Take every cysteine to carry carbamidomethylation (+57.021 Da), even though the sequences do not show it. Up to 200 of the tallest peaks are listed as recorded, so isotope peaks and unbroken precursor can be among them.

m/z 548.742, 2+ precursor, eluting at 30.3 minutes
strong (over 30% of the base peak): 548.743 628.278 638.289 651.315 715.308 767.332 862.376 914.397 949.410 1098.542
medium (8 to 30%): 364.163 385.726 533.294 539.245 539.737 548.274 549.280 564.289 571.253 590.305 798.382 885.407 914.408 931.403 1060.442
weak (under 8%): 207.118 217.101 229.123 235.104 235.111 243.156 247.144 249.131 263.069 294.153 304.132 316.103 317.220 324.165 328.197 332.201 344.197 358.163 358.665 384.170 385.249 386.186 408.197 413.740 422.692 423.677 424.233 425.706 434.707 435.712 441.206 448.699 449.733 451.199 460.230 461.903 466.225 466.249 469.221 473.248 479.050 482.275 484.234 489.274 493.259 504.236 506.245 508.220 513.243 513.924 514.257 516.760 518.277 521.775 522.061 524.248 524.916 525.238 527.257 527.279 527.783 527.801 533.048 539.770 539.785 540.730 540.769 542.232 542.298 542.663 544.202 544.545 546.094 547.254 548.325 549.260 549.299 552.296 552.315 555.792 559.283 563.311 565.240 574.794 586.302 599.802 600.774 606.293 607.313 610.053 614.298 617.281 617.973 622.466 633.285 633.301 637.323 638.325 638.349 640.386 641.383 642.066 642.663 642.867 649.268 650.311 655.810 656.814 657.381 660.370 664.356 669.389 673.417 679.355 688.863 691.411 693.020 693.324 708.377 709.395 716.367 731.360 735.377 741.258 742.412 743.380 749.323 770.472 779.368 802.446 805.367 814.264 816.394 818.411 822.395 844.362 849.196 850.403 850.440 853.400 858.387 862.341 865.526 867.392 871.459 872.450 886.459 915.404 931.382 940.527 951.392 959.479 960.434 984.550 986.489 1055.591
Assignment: FSFSGYNM(+15.99)K
Probability: 0.99
PTMs: oxidation on M8 | Protein: Carbonic anhydrase 4 (CA4, Q95323) | Protein positions: 70-78 | Organism: Bos taurus | Precursor neutral mass: 1095.469 Da
Assignments:
862.376 y7
715.308 y6
628.278 y5
949.410 y8
548.743 prec 2+
651.315 y6-CH4SO
798.382 y7-CH4SO
885.407 y8-CH4SO
931.403 y8-H2O
539.737 prec-H2O 2+
571.253 y4
364.163 b3-H2O
294.153 y2
422.692 y7-H2O 2+
235.104 b2
408.197 y3
451.199 b4-H2O
508.220 b5-H2O
358.163 y6 2+
217.101 b2-H2O
844.362 y7-H2O

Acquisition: The origin of the sample is Bos taurus. Recorded for this sample: material: feces; setting: rewilded free-ranging herd, forest and coastal foraging; extract: microbial cell protein, in-gel tryptic digest. The proteins underwent trypsin digestion. What were the spectra measured on? timsTOF Pro.